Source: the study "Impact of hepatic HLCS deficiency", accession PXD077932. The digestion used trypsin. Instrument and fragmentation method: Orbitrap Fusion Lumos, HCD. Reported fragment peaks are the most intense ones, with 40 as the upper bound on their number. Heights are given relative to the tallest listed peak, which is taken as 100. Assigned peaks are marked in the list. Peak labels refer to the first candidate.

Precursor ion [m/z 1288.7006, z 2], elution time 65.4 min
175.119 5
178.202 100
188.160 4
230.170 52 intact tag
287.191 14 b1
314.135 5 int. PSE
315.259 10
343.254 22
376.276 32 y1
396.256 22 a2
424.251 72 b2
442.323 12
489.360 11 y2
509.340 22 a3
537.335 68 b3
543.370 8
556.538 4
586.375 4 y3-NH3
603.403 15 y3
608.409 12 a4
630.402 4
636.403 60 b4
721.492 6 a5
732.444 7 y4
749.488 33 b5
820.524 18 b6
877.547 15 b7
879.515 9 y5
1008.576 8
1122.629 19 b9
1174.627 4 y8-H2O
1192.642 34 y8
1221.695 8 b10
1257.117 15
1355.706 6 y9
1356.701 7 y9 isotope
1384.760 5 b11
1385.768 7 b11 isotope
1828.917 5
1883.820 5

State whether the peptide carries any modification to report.
Yes, this peptide carries a TMT 6/10/11-plex tag on the N-terminus and a TMT 6/10/11-plex tag on K19.

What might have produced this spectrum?
(tmt)-GHIVLAGMNVYPSEFENIK(tmt), near certain, 99%

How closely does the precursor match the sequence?
theoretical_mz=1288.7010; error=-0.3 ppm.

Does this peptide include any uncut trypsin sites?
Count: 0.